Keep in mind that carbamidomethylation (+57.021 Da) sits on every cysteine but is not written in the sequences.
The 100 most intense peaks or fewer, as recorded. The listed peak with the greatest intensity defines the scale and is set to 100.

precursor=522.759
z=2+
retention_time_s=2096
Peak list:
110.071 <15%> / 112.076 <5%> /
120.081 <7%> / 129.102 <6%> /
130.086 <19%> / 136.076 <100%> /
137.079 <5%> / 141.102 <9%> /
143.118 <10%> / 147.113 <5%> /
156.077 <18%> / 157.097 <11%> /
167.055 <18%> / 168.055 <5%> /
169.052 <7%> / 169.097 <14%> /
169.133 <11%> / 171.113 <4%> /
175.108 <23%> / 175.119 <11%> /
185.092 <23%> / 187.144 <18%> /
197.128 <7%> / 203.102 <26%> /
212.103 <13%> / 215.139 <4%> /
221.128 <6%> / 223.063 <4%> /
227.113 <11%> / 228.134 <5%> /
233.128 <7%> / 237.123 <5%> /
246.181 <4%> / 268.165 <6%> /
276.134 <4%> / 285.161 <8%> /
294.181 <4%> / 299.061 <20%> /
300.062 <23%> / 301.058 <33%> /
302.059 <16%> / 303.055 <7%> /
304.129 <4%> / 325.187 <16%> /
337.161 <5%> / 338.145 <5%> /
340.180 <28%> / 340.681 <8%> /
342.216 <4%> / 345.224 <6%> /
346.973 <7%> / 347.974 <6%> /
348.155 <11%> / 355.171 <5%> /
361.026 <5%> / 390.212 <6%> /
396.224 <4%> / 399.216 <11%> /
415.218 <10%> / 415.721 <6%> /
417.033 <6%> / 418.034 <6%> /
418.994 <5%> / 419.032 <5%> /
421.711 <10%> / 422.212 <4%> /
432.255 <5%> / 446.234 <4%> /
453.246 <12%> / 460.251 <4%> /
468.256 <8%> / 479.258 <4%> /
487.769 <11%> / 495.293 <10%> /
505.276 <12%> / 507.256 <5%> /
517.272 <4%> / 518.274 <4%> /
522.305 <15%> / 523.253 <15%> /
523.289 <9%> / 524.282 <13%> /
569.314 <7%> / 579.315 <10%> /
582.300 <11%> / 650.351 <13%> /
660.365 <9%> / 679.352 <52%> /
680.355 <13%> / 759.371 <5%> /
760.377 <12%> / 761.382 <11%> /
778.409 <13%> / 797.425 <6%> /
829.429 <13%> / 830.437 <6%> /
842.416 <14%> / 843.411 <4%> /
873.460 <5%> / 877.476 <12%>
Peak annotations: y1 +H 156.077, y2 +A 227.113, y3 +Q 355.171, y4 +L 468.256, y5 +N 582.300, y6 +P 679.352, y6^2 340.180, y7 +Y 842.416, y7^2 421.711, b2 +TT 203.102, y3-H2O 337.161, y3-NH3 338.145, b2-H2O 185.092, b3-H2O 348.155, a2 175.108, int. PNL 325.187, int. PNLQ 453.246, int. PNLQA 524.282, imm H 110.071, imm Y 136.076, imm Y iso1 137.079, y6^2 iso1 340.681, y7^2 iso1 422.212, y6 iso1 680.355
Interpretation: TTYPNLQAH
Confidence in the match: firm, 99%
Mods: none; Calculated mass: 1043.5036 Da; Protein match: Translocase of outer mitochondrial membrane complex, subunit TOM37/Metaxin 1 (A0A0F7SVI3); Protein's organism: Phaffia rhodozyma; Measured neutral mass: 1043.503 Da

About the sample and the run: The sample was prepared from Phaffia rhodozyma. Sample details: strain: CBS 6938; material: cells; time: 12 h culture; extract: K-ε-GG ubiquitin remnant peptide enrichment. The digesting enzyme was trypsin. Setup: Q Exactive HF-X, HCD.